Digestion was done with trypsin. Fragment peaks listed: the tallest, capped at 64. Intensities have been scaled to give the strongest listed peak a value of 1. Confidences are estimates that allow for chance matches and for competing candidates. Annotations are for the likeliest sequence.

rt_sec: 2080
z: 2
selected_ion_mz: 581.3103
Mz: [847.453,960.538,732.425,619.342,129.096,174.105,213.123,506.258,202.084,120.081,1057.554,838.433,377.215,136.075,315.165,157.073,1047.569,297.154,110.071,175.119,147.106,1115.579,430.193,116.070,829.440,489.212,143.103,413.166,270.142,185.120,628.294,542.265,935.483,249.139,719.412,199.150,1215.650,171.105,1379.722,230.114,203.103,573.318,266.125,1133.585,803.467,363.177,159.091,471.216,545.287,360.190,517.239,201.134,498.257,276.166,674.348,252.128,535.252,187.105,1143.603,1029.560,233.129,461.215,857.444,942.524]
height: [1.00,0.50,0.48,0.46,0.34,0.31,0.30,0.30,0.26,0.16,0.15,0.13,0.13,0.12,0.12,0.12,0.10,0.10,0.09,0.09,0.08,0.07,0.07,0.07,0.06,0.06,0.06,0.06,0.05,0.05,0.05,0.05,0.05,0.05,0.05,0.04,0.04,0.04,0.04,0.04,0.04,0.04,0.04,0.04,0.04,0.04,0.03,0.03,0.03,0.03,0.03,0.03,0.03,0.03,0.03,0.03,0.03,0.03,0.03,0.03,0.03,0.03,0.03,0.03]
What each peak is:
y1 +R	175.119
y2 +T	276.166
y3 +T	377.215
y4 +E	506.258
y5 +L	619.342
y6 +L	732.425
y7 +D	847.453
y8 +L	960.538
y9 +S	1047.569
b2 +NS	202.084
b3 +L	315.165
b4 +D	430.193
y3-NH3	360.190
y7-H2O	829.440
y8-H2O	942.524
y9-H2O	1029.560
b3-H2O	297.154
b4-NH3	413.166
int. TT	203.103
Peptide call: NSLDLLETTR
How sure: secure
Modified residues: none
Theoretical neutral mass: 1160.6037 Da
Explained intensity: 55%
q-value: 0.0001
Residues whose order the peaks leave open: none